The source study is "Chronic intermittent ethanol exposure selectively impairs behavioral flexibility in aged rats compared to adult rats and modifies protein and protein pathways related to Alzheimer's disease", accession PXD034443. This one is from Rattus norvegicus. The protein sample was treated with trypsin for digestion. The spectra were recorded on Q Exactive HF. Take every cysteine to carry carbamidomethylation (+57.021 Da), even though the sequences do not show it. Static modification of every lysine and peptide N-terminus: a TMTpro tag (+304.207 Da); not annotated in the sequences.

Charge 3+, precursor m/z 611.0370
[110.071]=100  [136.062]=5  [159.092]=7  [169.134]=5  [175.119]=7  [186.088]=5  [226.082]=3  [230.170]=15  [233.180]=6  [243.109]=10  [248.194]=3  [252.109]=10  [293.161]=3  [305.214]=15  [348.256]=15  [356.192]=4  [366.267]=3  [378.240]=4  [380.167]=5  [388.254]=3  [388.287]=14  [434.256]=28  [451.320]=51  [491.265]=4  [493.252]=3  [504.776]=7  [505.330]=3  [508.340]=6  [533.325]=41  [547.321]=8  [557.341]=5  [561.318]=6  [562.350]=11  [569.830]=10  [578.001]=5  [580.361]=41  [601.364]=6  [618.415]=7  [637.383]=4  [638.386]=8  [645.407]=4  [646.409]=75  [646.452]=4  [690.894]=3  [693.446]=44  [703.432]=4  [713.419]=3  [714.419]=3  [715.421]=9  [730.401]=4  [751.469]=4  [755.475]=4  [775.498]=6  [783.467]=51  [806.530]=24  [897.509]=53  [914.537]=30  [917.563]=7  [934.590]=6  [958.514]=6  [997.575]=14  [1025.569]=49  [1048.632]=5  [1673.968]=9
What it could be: {"EVIHNQLLEK": "high"}
Modifications: only the fixed ones | Chemical formula: C70[13C]14H141N17[15N]4O23 | Mass error: +1.7 ppm | Share of listed intensity explained: 75% | Backbone bonds with an ion: 9 of 9 | Protein match: Prefoldin subunit 1 (Pfdn1, A0A8I6A4I0) | Precursor neutral mass: 1830.089 Da
Fragment assignments:
imm(H)	110.071
internal NQ	243.109
internal HN	252.109
cleaved tag	305.214
internal NQL	356.192
internal HNQ	380.167
b1	434.256
y1	451.320
internal IHNQ	493.252
b6-NH3++	504.776
a2	505.330
b2	533.325
b7-NH3++	561.318
y2-H2O	562.350
b7++	569.830
y2	580.361
a3	618.415
b3	646.409
b9++	690.894
y3	693.446
a4	755.475
b4	783.467
y4	806.530
b5	897.509
y5-NH3	917.563
y5	934.590
a6	997.575
b6	1025.569
y6	1048.632